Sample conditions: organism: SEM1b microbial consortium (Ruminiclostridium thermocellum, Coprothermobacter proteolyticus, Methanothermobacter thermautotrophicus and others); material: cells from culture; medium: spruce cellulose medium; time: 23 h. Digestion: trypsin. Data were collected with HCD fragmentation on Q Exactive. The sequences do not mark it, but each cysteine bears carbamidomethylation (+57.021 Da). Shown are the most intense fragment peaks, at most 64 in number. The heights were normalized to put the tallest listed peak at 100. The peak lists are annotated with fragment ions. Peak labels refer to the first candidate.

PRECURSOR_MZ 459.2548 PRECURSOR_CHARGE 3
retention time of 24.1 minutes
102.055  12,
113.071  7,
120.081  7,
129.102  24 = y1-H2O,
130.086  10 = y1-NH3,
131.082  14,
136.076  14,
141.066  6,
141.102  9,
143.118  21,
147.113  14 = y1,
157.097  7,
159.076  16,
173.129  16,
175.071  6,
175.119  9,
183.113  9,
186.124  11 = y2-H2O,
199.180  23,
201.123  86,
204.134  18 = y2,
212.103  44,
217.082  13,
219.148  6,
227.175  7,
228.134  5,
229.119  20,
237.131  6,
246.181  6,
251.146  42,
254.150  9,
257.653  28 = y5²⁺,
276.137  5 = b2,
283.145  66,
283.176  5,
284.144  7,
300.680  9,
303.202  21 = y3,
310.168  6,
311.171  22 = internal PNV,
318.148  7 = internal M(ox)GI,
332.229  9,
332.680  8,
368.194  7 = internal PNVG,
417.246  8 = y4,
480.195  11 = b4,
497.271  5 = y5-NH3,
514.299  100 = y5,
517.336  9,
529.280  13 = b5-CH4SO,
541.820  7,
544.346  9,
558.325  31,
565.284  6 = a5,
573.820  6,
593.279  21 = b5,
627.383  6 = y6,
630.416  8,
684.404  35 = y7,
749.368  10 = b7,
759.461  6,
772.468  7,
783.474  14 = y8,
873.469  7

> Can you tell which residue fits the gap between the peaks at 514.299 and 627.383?
The difference is 113.084, which corresponds to leucine or isoleucine (L/I), residue mass 113.084.

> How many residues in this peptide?
Its length is 13 residues.

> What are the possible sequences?
M(ox)KM(ox)GIVGLPNVGK - 99%